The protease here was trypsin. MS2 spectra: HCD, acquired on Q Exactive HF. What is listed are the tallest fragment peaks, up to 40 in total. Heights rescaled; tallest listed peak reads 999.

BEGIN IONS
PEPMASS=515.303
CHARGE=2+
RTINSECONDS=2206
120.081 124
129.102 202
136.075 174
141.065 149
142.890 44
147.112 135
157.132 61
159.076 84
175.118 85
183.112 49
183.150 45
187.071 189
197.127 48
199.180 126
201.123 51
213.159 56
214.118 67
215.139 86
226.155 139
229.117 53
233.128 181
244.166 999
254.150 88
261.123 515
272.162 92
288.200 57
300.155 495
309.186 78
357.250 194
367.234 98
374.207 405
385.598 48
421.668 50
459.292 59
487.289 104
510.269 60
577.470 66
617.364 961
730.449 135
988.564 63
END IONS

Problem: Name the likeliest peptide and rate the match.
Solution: {"ADLIPYLPK": "99%"}

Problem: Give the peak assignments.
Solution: 147.11 = y1, 244.17 = y2, 357.25 = y3, 617.36 = y5, 309.19 = y5++, 730.45 = y6, 187.07 = b2, 300.16 = b3, 129.10 = y1-H2O, 226.16 = y2-H2O, 159.08 = a2, 272.16 = a3, 201.12 = internal DL-CO, 229.12 = internal DL, 233.13 = internal PY-CO, 261.12 = internal PY, 374.21 = internal IPY, 487.29 = internal LIPY, 136.08 = immonium Y

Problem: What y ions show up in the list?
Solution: y1, y2, y3, y5 and y6.

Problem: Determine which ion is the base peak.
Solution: m/z 244.166 is assigned as y2, that is, the last 2 residues (PK), charge 1+.

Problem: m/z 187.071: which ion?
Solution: The signal at m/z 187.071 is annotated b2: the first 2 residues (AD), charge 1+.

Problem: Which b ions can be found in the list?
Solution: b2 and b3.